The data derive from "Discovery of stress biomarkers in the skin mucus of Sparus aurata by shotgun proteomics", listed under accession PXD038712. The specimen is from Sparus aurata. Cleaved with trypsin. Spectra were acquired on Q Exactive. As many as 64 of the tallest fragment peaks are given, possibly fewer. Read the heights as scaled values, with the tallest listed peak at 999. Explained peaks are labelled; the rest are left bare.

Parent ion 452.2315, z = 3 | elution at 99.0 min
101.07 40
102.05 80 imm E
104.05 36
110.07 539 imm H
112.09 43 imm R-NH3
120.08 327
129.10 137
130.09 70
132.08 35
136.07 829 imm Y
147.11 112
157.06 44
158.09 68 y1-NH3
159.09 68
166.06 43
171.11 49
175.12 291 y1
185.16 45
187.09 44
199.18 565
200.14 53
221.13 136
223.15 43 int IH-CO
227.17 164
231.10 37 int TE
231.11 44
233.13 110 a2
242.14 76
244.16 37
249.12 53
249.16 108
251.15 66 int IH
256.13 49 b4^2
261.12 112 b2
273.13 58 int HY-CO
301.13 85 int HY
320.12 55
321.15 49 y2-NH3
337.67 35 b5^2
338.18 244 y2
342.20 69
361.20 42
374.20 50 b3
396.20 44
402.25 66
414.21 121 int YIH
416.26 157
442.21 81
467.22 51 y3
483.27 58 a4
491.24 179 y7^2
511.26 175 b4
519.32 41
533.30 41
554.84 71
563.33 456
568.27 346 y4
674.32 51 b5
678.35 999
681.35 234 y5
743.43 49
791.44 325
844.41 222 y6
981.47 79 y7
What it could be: {"PYIHYLTEYR": "99%"}
Mods: none | Precursor mass error: +0.7 ppm | Bond coverage: 8 of 9 | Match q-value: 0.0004 | Protein's organism: Sparus aurata | Neutral mass: 1353.673 Da